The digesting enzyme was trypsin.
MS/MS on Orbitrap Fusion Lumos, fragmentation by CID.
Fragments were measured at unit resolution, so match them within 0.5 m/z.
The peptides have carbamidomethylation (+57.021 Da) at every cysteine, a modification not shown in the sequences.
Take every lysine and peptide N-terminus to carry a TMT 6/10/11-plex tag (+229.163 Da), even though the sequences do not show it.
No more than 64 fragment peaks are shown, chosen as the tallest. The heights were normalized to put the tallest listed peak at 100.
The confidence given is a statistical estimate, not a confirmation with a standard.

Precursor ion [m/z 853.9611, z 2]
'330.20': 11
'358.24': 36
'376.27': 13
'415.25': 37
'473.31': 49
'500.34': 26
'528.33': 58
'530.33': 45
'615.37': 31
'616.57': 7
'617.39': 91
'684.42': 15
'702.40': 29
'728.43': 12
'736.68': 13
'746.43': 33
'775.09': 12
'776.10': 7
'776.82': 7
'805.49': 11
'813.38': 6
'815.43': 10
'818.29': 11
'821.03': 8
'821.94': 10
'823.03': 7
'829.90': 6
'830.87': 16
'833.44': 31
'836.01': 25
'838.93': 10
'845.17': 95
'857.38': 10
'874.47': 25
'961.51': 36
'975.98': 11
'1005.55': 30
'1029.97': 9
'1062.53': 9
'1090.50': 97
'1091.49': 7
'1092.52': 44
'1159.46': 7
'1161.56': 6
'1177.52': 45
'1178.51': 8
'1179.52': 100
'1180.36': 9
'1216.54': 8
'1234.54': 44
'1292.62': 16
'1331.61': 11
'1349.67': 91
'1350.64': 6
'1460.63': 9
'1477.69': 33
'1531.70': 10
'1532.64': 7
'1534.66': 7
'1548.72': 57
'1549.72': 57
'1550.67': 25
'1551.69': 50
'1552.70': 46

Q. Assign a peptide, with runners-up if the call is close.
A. QGISSMQESGPK 0.99

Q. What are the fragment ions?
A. 376.27 (y1) | 473.31 (y2) | 530.33 (y3) | 617.39 (y4) | 746.43 (y5) | 874.47 (y6) | 1005.55 (y7) | 1092.52 (y8) | 1179.52 (y9) | 1292.62 (y10) | 1349.67 (y11) | 358.24 (b1) | 415.25 (b2) | 528.33 (b3) | 615.37 (b4) | 702.40 (b5) | 833.44 (b6) | 961.51 (b7) | 1090.50 (b8) | 1177.52 (b9) | 1234.54 (b10) | 1331.61 (b11) | 728.43 (y5-18) | 857.38 (y6-17) | 1161.56 (y9-18) | 684.42 (b5-18) | 815.43 (b6-18) | 1159.46 (b9-18) | 1216.54 (b10-18) | 330.20 (a1) | 500.34 (a3) | 1062.53 (a8) | 845.17 (precursor-18(2+)) | 616.57 (b4 13C) | 1091.49 (b8 13C) | 1178.51 (b9 13C) | 1180.36 (y9 13C) | 1350.64 (y11 13C)